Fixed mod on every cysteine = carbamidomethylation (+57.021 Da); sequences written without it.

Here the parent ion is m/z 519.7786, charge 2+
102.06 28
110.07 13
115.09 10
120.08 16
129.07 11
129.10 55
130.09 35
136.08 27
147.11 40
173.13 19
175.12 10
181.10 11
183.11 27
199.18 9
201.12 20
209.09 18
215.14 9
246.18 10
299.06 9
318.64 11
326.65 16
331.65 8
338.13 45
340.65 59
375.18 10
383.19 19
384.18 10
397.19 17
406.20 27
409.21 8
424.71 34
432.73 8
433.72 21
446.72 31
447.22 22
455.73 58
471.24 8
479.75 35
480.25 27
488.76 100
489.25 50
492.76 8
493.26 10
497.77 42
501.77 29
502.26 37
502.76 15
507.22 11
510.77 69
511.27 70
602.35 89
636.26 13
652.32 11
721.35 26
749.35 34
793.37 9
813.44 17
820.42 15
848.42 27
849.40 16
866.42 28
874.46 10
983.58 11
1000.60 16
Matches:
1) [Gln->pyro-Glu]-QPEVPSSLAK [90%]
Modifications: cyclisation to pyroglutamate on the N-terminus; Molecular formula: C46H75N11O16; Share of listed intensity explained: 31%; Bonds covered: 4 of 9; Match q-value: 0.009; Protein: Protein Niban 1 (NIBAN1, Q9BZQ8); Location: 627-636; Order not fixed by the main ion series: Q1-P2, P5-A9
Marked peaks: 102.06 imm. E, 129.10 y1-H2O, 130.09 y1-NH3, 147.11 y1, 181.10 a2, 201.12 y2-NH3, 209.09 b2, 338.13 b3, 510.77 parent-H2O(2+), 511.27 parent-NH3(2+), 602.35 y6, 813.44 y8-NH3

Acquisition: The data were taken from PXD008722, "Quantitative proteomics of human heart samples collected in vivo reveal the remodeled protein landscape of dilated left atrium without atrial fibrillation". Species of origin: Homo sapiens. The sample: material: right atrium biopsy; clinical group: mitral valve regurgitation; fraction: 1. Digestion of the proteins employed trypsin. MS instrument: Q Exactive | fragmentation: HCD.